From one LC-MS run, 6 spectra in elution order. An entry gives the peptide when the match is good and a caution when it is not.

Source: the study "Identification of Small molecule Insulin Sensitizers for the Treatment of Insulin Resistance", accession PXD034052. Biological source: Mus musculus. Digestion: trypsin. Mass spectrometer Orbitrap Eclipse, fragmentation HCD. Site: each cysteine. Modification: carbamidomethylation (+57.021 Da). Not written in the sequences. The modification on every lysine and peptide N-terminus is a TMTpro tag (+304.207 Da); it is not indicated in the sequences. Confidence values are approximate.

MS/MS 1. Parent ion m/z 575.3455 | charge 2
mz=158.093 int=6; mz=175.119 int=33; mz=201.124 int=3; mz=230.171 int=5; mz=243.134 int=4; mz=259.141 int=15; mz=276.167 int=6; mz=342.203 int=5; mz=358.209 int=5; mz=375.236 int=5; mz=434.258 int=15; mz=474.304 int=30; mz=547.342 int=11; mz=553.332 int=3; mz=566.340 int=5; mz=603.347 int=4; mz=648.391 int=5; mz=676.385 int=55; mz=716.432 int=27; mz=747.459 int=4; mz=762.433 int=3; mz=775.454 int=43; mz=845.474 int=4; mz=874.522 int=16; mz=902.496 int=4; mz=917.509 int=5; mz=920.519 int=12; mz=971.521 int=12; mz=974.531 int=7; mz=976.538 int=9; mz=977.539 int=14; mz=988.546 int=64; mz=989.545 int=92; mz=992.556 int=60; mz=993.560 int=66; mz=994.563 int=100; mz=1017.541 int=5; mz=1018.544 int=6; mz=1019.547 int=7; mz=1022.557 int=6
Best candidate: ELEVVTR, probability 95%
Peak annotations: b3 676.385 | b4 775.454 | y1 175.119 | y4 474.304 | y6 716.432 | b5 874.522 | y2-NH3 259.141 | b1 434.258 | b2 547.342 | y2 276.167 | y1-NH3 158.093 | parent-H2O^2+ 566.340 | y3-NH3 358.209 | a3 648.391 | internal LEV 342.203 | y3 375.236 | y5 603.347 | a4 747.459

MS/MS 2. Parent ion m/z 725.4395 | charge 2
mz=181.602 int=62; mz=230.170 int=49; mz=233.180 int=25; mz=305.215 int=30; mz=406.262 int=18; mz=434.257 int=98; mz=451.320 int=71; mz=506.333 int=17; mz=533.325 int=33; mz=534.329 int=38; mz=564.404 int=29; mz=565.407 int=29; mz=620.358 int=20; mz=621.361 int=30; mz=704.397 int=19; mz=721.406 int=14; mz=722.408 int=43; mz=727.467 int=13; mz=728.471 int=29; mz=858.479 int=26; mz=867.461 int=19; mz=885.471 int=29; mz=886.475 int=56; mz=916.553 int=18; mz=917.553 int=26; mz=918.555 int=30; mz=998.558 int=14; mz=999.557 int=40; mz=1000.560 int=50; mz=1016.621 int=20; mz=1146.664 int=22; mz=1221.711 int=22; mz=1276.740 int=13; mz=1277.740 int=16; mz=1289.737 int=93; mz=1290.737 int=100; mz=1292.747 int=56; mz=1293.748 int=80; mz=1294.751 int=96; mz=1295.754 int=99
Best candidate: not identified

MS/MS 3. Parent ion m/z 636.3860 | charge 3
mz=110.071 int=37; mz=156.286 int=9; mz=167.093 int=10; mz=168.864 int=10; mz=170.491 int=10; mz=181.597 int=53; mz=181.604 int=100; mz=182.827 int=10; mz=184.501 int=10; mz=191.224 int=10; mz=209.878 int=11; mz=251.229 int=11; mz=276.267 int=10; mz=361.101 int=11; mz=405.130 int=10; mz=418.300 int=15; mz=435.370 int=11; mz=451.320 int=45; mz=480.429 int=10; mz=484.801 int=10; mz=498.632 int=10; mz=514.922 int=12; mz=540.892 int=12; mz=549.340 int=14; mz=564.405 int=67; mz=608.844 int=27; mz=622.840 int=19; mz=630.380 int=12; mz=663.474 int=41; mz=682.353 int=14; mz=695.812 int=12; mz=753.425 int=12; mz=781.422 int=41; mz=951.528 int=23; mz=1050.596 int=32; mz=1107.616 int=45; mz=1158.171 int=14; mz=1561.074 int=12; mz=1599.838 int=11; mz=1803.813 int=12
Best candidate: not identified

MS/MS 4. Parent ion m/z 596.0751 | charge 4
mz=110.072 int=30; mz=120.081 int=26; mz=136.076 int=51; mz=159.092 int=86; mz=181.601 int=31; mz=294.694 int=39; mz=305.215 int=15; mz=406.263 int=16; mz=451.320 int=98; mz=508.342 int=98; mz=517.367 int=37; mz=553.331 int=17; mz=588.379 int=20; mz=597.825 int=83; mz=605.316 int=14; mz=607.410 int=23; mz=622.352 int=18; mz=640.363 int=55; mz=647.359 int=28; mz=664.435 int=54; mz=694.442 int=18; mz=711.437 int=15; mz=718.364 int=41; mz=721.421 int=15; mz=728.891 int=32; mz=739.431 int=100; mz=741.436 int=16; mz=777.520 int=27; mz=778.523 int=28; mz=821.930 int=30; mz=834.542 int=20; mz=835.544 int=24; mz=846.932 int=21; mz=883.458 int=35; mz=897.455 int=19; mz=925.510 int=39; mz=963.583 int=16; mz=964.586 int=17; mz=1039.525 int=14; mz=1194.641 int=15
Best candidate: unidentified

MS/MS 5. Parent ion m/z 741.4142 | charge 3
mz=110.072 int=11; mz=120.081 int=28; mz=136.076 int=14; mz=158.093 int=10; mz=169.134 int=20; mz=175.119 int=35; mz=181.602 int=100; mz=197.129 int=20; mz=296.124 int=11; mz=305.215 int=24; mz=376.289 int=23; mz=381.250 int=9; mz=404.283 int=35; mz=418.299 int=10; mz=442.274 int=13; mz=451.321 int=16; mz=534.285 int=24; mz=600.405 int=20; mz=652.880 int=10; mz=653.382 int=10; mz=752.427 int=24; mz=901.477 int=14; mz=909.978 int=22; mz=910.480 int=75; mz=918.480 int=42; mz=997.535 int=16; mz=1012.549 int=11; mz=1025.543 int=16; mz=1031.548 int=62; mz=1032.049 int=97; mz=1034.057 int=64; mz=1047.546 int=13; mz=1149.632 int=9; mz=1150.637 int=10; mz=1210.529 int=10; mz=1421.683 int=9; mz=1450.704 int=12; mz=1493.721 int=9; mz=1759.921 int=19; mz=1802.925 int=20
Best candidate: unidentified

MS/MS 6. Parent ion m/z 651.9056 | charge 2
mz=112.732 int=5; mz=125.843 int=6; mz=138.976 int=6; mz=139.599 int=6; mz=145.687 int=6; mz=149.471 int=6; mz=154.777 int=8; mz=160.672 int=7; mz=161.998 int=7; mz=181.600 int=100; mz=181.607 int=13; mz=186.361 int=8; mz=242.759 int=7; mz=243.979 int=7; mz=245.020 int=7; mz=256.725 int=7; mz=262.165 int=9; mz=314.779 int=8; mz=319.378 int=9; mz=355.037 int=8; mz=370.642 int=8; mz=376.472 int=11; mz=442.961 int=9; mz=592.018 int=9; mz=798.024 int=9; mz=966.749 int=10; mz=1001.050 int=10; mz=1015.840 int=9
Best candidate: no confident match